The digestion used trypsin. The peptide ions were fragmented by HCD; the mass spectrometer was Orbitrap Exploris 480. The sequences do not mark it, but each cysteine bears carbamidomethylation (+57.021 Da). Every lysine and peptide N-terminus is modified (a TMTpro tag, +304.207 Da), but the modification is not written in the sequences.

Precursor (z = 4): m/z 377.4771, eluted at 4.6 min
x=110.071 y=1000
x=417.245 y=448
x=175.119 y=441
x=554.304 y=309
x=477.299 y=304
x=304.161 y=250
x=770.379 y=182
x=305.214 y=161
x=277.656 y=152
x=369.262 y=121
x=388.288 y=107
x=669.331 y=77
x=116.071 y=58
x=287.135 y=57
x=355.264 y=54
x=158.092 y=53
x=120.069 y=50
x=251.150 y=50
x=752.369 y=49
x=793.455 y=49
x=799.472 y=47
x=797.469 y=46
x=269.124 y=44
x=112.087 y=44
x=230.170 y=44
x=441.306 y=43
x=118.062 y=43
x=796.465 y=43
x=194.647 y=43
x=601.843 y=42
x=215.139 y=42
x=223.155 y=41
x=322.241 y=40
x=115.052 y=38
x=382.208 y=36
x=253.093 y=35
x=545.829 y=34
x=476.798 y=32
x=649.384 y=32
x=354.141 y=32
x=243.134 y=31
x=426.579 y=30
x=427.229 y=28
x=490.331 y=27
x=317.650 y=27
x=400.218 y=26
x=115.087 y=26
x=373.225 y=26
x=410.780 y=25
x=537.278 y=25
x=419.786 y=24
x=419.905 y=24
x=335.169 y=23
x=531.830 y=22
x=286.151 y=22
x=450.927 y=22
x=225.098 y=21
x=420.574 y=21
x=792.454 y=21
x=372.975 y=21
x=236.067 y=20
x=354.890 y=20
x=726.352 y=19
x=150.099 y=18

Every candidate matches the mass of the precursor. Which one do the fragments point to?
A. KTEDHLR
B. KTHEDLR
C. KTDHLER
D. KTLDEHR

C
b and y ions matched in the spectrum: 6 for A, 6 for B, 12 for C and 6 for D.

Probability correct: 99%
Explained peaks:
mz,ion
110.071,Imm-H
112.087,Imm-R-NH3
158.092,y1-NH3
175.119,y1
215.139,int(LE-CO)
223.155,int(HL-CO)
225.098,int(DH-CO)
243.134,int(LE)
251.150,int(HL)
253.093,int(DH)
277.656,y4^2+
286.151,y2-H2O
287.135,y2-NH3
304.161,y2
305.214,cleaved tag
335.169,y5^2+
354.141,int(TDH)
369.262,b1^2+
372.975,precursor-H2O^4+
373.225,precursor-NH3^4+
400.218,y3-NH3
410.780,b2-H2O^2+
417.245,y3
419.786,b2^2+
477.299,b3^2+
537.278,y4-NH3
545.829,b4^2+
554.304,y4
669.331,y5
752.369,y6-H2O
770.379,y6